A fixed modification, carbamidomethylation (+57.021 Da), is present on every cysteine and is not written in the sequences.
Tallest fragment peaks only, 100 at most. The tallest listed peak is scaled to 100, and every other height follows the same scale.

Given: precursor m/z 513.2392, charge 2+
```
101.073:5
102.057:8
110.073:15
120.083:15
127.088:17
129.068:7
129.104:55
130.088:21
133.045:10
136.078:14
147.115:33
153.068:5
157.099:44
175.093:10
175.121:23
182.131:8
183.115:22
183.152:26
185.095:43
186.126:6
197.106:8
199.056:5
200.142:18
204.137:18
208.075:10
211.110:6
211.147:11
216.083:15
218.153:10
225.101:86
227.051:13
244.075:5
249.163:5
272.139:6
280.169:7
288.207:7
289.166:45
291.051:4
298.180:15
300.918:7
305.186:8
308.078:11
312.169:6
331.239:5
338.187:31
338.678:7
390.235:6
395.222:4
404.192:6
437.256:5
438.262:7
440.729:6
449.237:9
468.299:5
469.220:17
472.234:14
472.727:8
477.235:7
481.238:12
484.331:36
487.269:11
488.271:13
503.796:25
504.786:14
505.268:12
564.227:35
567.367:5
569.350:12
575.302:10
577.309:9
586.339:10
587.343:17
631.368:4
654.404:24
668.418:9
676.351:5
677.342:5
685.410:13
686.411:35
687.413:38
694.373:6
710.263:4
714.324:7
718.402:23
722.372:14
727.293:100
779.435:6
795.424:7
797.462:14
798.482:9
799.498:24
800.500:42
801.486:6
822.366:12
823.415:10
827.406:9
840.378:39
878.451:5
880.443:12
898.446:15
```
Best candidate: SPIYCDNR as its M+1 isotope (high)
Mods: only the fixed ones
Calculated mass: 1023.4444 Da
Precursor neutral mass: 1024.464 Da (M+1 peak)
Matched peaks:
y1	175.121
y2	289.166
y3	404.192
y4	564.227
y5	727.293
y6	840.378
y7²⁺	469.220
b2	185.095
b3	298.180
y2-NH3	272.139
y5-NH3	710.263
y6-H2O	822.366
b3-H2O	280.169
a2	157.099
imm C(cam)	133.045
imm Y	136.078

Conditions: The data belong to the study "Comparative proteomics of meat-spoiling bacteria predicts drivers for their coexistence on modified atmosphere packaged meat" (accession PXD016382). Sample conditions: material: bacterial cells; medium: meat simulation medium; time: exponential growth phase. Cleavage enzyme: trypsin. Fragmentation: HCD; instrument: Q Exactive HF-X.